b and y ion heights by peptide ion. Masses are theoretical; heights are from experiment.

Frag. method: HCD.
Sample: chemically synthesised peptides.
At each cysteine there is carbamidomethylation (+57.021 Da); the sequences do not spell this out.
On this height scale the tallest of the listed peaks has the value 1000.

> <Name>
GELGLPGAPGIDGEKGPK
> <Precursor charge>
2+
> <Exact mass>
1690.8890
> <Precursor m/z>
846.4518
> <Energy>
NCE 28
|m/e|INTENSITY|Ion|
|-----|-----|-----|
|147.11|32|y1+|
|187.07|81|b2+|
|244.17|32|y2+|
|300.16|113|b3+|
|301.19|32|y3+|
|357.18|274|b4+|
|429.28|48|y4+|
|470.26|129|b5+|
|499.27|113|y10++|
|534.79|48|y11++|
|563.30|16|y12++|
|611.82|677|y13++|
|615.35|161|y6+|
|668.37|65|y14++|
|695.37|97|b8+|
|730.37|65|y7+|
|900.48|32|y9+|
|997.53|468|y10+|
|1068.57|48|y11+|
|1125.59|81|y12+|
|1222.64|1000|y13+|
|1392.75|32|y15+|
//

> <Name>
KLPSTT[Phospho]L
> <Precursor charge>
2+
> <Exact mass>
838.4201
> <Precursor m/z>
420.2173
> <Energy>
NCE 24
|m/e|INTENSITY|Ion|
|-----|-----|-----|
|132.10|688|y1+|
|242.19|709|b2+|
|339.24|167|b3+|
|426.27|208|b4+|
|527.32|688|b5+|
|598.25|1000|y5+|
|708.33|104|b6+|
//

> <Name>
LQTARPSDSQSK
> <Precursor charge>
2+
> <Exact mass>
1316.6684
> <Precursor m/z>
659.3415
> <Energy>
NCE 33
|m/e|INTENSITY|Ion|
|-----|-----|-----|
|147.11|333|y1+|
|234.14|833|y2+|
|242.15|500|b2+|
|449.24|667|y4+|
|538.77|83|y10++|
|542.77|83|b10++|
|570.34|333|b5+|
|602.80|333|y11++|
|748.35|250|y7+|
|869.45|1000|b8+|
|956.48|250|b9+|
|1076.53|583|y10+|
|1084.54|500|b10+|
|1171.57|333|b11+|
//

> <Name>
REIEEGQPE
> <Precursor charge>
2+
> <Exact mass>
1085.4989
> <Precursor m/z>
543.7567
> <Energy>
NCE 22
|m/e|INTENSITY|Ion|
|-----|-----|-----|
|245.11|1000|y2+|
|399.24|20|b3+|
|421.70|20|b7++|
|470.23|10|b8++|
|528.28|30|b4+|
|657.32|40|b5+|
|714.34|30|b6+|
|842.40|990|b7+|
//

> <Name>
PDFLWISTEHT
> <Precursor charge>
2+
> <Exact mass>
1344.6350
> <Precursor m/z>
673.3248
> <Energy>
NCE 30
|m/e|INTENSITY|Ion|
|-----|-----|-----|
|120.07|30|y1+|
|213.09|780|b2+|
|257.12|300|y2+|
|360.16|1000|b3+|
|386.17|80|y3+|
|473.24|290|b4+|
|487.21|110|y4+|
|574.25|470|y5+|
|613.80|30|b10++|
|659.32|210|b5+|
|687.33|450|y6+|
|772.40|70|b6+|
|859.43|20|b7+|
|873.41|630|y7+|
|986.49|180|y8+|
|1133.56|150|y9+|
|1248.59|120|y10+|
//

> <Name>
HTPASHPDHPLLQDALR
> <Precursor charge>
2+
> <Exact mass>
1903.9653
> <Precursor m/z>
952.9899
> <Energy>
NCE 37
|m/e|INTENSITY|Ion|
|-----|-----|-----|
|175.12|270|y1+|
|239.11|380|b2+|
|359.24|430|y3+|
|474.27|30|y4+|
|531.81|40|y9++|
|602.33|50|y5+|
|631.29|50|b6+|
|637.85|90|y11++|
|715.41|70|y6+|
|749.89|50|y13++|
|785.41|40|y14++|
|828.49|60|y7+|
|833.94|300|y15++|
|843.37|40|b8+|
|925.55|580|y8+|
|1062.61|1000|y9+|
|1177.63|100|y10+|
|1274.69|790|y11+|
|1411.74|80|y12+|
|1498.78|50|y13+|
|1666.87|120|y15+|
//